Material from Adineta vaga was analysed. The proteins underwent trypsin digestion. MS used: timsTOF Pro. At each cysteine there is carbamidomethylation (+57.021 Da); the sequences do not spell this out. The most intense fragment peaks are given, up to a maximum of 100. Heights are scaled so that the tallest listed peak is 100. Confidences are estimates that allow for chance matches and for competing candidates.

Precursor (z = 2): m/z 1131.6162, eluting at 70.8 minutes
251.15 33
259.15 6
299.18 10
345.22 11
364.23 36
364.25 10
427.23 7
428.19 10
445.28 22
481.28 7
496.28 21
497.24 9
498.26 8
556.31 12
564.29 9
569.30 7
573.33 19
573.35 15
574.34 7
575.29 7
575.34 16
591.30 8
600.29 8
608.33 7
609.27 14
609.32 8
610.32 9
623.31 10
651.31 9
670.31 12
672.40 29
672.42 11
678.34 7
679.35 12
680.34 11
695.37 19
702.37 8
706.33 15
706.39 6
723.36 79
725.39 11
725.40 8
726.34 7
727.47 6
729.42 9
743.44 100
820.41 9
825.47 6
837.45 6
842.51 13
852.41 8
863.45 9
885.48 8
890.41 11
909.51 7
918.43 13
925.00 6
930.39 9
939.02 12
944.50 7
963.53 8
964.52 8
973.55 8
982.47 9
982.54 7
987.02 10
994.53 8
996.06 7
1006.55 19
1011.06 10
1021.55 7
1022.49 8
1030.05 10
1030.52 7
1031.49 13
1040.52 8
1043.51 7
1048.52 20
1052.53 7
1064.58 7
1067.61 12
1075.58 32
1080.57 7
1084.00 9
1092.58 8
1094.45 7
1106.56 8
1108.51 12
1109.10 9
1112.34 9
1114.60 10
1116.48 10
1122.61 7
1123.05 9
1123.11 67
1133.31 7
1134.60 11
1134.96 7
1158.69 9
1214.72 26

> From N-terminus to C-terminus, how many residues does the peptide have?
21 residues long.

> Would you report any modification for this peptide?
Negative.

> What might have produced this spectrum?
LHIMNNPDIGTTLVAVQGLQK, very high

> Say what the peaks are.
y4 (445.28), y5 (573.33), y6 (672.40), y7 (743.44), y8 (842.51), y12 (1214.72), y19^2 (1006.55), b2 (251.15), b3 (364.23), b5 (609.32), b6 (723.36), b7 (820.41), b9 (1048.52), y5-NH3 (556.31), b5-H2O (591.30), b6-NH3 (706.33), b9-H2O (1030.52), a6 (695.37), parent-H2O^2 (1122.61), parent-NH3^2 (1123.11), internal-QGLQ (427.23)

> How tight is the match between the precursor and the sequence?
The calculated value is m/z 1131.6174, and the resulting error is -1.0 ppm.

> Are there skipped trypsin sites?
No missed cleavages.